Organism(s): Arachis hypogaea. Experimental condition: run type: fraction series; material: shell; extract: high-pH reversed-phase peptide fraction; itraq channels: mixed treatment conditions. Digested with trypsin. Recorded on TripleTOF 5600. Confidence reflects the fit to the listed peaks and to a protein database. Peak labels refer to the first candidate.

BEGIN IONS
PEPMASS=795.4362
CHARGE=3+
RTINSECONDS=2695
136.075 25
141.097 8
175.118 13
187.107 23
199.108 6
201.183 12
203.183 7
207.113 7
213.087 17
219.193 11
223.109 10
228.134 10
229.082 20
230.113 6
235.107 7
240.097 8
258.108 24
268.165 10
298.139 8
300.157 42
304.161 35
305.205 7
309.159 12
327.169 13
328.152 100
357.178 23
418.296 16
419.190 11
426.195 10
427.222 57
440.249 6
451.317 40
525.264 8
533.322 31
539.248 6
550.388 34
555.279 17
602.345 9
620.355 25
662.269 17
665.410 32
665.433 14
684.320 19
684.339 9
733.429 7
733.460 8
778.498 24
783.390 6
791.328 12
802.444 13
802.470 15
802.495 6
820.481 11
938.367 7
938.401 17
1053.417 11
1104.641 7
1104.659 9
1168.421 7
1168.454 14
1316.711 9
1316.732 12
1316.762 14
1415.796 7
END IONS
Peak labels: 451.317 [y1], 550.388 [y2], 665.410 [y3], 778.498 [y4], 1104.659 [y7], 1316.732 [y9], 1415.796 [y10], 229.082 [b2], 328.152 [b3], 427.222 [b4], 555.279 [b5], 684.320 [b6], 783.390 [b7], 300.157 [a3], 187.107 [internal VS], 199.108 [internal PT], 213.087 [internal PD], 228.134 [internal VQ], 230.113 [internal TQ], 240.097 [internal QE-H2O], 258.108 [internal QE], 357.178 [internal VQE], 440.249 [internal PTQI], 539.248 [internal PDPTQ]
Call: (+42.01)-ADVVQEVSVVPDPTQIDVK(+304.21)
Confidence: secure, 99%
PTMs: acetylation on the N-terminus and an iTRAQ 8-plex tag on K19
Formula: C98[13C]7H174N25[15N]O36
Mass error: +3.3 ppm
Matched intensity: 53%
Cleavages seen: 13 of 18
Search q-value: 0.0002
Protein: Small ribosomal subunit protein uS7 domain-containing protein (Ahy_A02g004975, A0A445E5B5)
Stretches of unproven order: A1-D2, S8-V9, P11-D12, P13-Q15